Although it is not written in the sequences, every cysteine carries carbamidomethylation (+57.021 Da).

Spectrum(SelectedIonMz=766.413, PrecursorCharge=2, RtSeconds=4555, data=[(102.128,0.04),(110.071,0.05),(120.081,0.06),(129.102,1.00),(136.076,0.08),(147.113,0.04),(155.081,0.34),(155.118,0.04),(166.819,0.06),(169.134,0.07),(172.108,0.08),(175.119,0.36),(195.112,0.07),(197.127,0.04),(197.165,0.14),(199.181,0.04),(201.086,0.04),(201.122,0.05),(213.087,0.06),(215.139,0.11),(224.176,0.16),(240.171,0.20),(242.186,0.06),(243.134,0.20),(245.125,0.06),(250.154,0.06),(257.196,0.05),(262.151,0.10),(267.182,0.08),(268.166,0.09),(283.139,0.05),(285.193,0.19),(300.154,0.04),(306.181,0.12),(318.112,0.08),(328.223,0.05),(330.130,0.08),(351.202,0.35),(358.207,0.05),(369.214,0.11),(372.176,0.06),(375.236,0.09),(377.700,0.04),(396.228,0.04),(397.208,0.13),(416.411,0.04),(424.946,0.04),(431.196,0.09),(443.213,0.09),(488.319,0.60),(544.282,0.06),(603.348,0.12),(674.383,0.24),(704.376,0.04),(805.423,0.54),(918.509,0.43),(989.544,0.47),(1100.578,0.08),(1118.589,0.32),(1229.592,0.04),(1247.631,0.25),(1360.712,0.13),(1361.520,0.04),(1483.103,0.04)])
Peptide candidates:
* [Carbamyl]-KLEEALMADILSR, high
PTMs: carbamylation on the N-terminus
Formula: C65H114N18O22S
Calculated monoisotopic mass: 1530.8076 Da
Share of listed intensity explained: 59%
Bonds covered: 12 of 12
Protein: Methyl-CpG-binding domain protein 2 (MBD2, Q9UBB5)
Residues: 382-394
Taxon: Homo sapiens
Observed mass: 1530.811 Da
Order not fixed by the main ion series: none
Fragment annotation: 172.11 b1 | 175.12 y1 | 201.09 int. EA | 201.12 int. LS | 215.14 int. LE-CO | 243.13 int. LE | 245.13 y2-NH3 | 257.20 a2 | 262.15 y2 | 267.18 b2-H2O | 268.17 b2-NH3 | 285.19 b2 | 300.15 int. ADI | 318.11 int. MAD | 330.13 int. EEA | 358.21 y3-NH3 | 372.18 int. LEE | 375.24 y3 | 396.23 b3-H2O | 397.21 b3-NH3 | 431.20 int. LMAD | 443.21 int. LEEA | 488.32 y4 | 603.35 y5 | 674.38 y6 | 805.42 y7 | 918.51 y8 | 989.54 y9 | 1100.58 y10-H2O | 1118.59 y10 | 1247.63 y11 | 1360.71 y12

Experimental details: Sample organism: Homo sapiens. Sample details: clinical group: histologically normal; time: adult; material: monocytes; extract: basic reversed-phase peptide fractionation; method: basic reversed-phase fractionation, LTQ Orbitrap Velos; fraction: 22. Digestion: trypsin. Acquired with HCD fragmentation.